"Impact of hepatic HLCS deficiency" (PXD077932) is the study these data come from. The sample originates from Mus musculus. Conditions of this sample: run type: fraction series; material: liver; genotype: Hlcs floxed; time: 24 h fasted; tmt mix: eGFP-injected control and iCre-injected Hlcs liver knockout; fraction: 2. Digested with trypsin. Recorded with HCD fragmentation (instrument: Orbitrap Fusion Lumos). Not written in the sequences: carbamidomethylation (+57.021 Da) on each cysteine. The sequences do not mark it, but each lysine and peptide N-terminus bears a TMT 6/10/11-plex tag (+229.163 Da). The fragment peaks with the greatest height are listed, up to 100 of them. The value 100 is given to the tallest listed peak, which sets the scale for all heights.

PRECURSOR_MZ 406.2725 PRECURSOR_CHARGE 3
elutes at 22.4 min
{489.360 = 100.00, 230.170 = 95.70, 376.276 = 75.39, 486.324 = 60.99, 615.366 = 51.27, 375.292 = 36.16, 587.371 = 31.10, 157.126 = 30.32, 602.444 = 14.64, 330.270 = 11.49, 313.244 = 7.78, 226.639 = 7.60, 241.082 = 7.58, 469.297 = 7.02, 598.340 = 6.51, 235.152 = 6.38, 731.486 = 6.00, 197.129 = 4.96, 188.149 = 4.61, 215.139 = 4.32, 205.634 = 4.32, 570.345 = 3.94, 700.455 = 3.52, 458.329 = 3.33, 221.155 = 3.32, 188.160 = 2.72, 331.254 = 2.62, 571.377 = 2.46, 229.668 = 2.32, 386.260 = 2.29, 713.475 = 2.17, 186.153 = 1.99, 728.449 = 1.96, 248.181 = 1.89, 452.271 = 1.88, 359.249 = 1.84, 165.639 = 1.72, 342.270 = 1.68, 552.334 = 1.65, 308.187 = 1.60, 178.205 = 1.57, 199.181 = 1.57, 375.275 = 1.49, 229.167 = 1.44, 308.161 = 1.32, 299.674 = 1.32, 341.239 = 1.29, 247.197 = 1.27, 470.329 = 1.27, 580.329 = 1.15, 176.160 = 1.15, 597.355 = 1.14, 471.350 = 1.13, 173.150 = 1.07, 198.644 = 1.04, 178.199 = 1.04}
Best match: QLGSILK
Est. probability: 60%
Close rivals: n/a
Observed mass: 1215.796 Da
Fragment matches:
- tag ion, 230.170
- y1-17, 359.249
- y1, 376.276
- y2-18, 471.350
- y2, 489.360
- a4, 587.371
- b4-18, 597.355
- b4-17, 598.340
- y3, 602.444
- b4, 615.366
- a5, 700.455
- b5, 728.449